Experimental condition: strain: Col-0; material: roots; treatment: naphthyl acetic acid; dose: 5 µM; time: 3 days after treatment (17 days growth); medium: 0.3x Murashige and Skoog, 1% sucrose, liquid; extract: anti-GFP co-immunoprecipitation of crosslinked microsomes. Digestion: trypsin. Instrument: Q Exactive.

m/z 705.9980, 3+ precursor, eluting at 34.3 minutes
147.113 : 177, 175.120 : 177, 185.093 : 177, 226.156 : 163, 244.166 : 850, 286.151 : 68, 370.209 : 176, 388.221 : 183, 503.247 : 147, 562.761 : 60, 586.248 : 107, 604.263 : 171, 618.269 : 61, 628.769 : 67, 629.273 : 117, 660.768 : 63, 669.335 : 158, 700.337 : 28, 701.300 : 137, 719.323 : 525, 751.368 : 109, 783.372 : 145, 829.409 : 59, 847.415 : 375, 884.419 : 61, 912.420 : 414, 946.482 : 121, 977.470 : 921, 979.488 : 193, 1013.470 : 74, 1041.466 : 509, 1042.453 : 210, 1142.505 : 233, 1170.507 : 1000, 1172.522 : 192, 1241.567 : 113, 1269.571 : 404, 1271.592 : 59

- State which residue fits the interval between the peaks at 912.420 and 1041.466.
  It works out to 129.046, which fits glutamate (E) (residue mass 129.043).

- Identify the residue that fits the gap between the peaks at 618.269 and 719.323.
  A residue mass of 101.048, that of threonine (T), matches the observed gap of 101.054.

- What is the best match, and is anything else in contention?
  - [+42.0106]-AAVNRDNEEEVKTDDGSPK	99%

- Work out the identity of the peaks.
  y1 at 147.113, b2 at 185.093, y2-H2O at 226.156, y2 at 244.166, y4-H2O at 370.209, y4 at 388.221, y5 at 503.247, y6 at 618.269, b6 at 669.335, y7 at 719.323, b7 at 783.372, y8-H2O at 829.409, y8 at 847.415, a8 at 884.419, b8 at 912.420, y9 at 946.482, a9 at 1013.470, b9 at 1041.466, a10 at 1142.505, b10 at 1170.507, b11 at 1269.571

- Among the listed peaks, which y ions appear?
  y1, y2, y4, y5, y6, y7, y8 and y9.

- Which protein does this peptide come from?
  (thale cress) hypothetical protein (AT9943_LOCUS19541, A0A7G2FAR3), residues 2 to 20 (shared; other genes: 3).

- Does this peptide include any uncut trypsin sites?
  Yes, 2; the enzyme did not cut after R5 and K12.

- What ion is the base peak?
  m/z: 1170.507 | Ion: b10 | Description: the first 10 residues (AAVNRDNEEE), charge 1+